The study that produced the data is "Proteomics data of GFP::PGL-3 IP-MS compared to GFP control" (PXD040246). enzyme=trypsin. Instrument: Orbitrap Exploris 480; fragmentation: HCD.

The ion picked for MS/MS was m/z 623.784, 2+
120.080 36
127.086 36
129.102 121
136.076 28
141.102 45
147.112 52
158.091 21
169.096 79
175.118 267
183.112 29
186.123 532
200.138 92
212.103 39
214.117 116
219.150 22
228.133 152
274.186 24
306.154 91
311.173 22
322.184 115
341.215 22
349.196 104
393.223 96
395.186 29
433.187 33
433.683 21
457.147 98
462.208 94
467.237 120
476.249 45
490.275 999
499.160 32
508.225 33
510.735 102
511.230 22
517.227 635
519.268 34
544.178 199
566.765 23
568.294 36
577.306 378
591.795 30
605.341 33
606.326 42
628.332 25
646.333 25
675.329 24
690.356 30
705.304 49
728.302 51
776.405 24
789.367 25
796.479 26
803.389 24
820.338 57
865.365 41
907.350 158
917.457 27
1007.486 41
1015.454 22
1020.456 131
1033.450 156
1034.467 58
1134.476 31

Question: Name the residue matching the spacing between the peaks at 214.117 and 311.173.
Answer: The spacing comes out at 97.056. That corresponds to proline (P), residue mass 97.053.

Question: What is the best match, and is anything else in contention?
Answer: {"NVPAHC[Trioxidation]SPAFR": "fairly high"}

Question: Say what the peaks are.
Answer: 120.08 is imm(F), 141.10 is internal PA-28, 158.09 is y1-17, 169.10 is internal PA, 175.12 is y1, 186.12 is a2, 214.12 is b2, 306.15 is internal PAH, 311.17 is b3, 322.18 is y2, 393.22 is y3, 433.19 is y7^2+, 457.15 is internal PAHC[Trioxidation], 490.28 is y4, 508.23 is y9-18^2+, 517.23 is y9^2+, 519.27 is b5, 544.18 is internal PAHC[Trioxidation]S, 566.77 is y10^2+, 577.31 is y5, 728.30 is y6, 865.37 is y7, 1015.45 is y9-18, 1033.45 is y9

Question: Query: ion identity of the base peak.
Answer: The ion y4 gives the peak at m/z 490.275; it corresponds to the last 4 residues (PAFR), charge 1+.

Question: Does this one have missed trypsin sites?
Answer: There are none.

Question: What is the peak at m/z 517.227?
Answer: That peak, m/z 517.227, is y9^2+: the last 9 residues (PAHCSPAFR), charge 2+.